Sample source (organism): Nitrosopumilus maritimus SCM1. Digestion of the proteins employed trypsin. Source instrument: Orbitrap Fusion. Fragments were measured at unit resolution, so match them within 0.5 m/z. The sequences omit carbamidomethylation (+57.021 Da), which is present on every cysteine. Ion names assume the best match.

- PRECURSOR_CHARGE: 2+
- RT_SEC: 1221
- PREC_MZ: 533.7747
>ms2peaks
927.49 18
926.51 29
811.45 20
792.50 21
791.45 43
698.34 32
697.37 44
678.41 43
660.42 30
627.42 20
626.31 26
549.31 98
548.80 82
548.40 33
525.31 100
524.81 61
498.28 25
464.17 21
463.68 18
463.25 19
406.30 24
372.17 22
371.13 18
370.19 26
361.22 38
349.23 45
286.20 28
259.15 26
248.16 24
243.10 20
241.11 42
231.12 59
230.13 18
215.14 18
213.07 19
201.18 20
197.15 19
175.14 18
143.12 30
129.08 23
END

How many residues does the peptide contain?
Residues: 9.

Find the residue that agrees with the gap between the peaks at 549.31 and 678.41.
The interval measures 129.10 and matches glutamate (E), residue mass 129.04.

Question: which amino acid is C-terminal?
Lysine, K.

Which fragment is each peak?
m/z 349.23: y3 +SDK
m/z 549.31: y5 +SI
m/z 678.41: y6 +E
m/z 791.45: y7 +L
m/z 129.08: y1-H2O
m/z 660.42: y6-H2O
m/z 259.15: b2-NH3
m/z 372.17: b3-NH3
m/z 248.16: a2
m/z 361.22: a3
m/z 524.81: precursor-H2O^2
m/z 792.50: y7+i

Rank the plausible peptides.
QFLESISDK (99%)

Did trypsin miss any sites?
Zero.

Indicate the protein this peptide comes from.
Thermosome (Nmar_1792, A9A3Y8), residues 141 to 149.

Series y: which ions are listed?
y3, y5, y6 and y7.